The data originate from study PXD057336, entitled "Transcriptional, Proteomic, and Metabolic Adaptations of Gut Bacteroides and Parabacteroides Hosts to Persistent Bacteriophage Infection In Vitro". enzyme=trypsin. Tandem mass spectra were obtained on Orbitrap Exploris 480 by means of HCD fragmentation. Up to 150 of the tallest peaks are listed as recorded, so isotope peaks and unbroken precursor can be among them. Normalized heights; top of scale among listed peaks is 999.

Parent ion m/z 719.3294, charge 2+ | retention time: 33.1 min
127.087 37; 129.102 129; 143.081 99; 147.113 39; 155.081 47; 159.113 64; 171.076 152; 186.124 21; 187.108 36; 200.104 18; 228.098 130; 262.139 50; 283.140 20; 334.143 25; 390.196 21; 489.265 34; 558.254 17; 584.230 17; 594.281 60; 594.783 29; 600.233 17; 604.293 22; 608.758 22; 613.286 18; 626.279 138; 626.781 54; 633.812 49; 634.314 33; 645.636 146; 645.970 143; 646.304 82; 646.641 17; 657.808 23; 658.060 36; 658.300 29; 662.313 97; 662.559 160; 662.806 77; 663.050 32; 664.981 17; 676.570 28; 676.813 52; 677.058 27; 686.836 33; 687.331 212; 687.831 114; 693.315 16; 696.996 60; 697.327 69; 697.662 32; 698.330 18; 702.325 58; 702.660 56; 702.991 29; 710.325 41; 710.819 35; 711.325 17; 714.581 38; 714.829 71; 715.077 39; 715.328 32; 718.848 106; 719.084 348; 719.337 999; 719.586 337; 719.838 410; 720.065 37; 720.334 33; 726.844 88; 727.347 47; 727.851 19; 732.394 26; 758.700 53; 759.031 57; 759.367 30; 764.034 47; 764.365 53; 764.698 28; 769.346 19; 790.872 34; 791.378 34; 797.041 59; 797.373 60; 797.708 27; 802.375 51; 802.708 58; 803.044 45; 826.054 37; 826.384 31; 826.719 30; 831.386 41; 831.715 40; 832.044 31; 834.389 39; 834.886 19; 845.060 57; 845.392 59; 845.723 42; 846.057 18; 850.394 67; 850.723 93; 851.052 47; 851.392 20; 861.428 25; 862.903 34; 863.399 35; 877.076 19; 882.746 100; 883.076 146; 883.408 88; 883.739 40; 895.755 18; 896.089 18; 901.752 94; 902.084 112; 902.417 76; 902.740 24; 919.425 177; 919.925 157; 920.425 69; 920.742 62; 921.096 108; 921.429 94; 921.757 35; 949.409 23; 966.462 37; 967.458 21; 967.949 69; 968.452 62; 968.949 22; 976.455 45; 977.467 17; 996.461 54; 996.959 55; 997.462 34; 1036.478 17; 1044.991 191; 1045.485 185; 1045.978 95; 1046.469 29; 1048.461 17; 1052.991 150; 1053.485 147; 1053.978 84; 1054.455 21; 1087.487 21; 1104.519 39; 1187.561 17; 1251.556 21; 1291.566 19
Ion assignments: 687.33: p-CH4SO 2+, 626.28: y(10) 2+, 129.10: y(1)-H2O, 687.83: p-CH4SO 2+ 13C, 159.11: a(2), 594.28: y(10)-CH4SO 2+, 626.78: y(10) 2+ 13C, 262.14: y(2), 976.46: y(8), 710.33: p-H2O 2+, 147.11: y(1), 1104.52: y(9), 187.11: b(2), 489.27: y(4), 594.78: y(10)-CH4SO 2+ 13C, 732.39: y(6), 334.14: b(3), 861.43: y(7), 949.41: b(8), 604.29: y(5), 1251.56: y(10), 390.20: y(3), 1087.49: y(9)-NH3, 1291.57: b(11), 1187.56: y(10)-CH4SO, 1048.46: b(9)
Candidate sequences:
  SVM[Oxidation]QDEKDVQDK (confidence 0.90)
Mods: oxidation on M3
Formula: C57H96N16O25S
Intensity explained: 13%
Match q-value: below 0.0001
Residues whose order the peaks leave open: S1-V2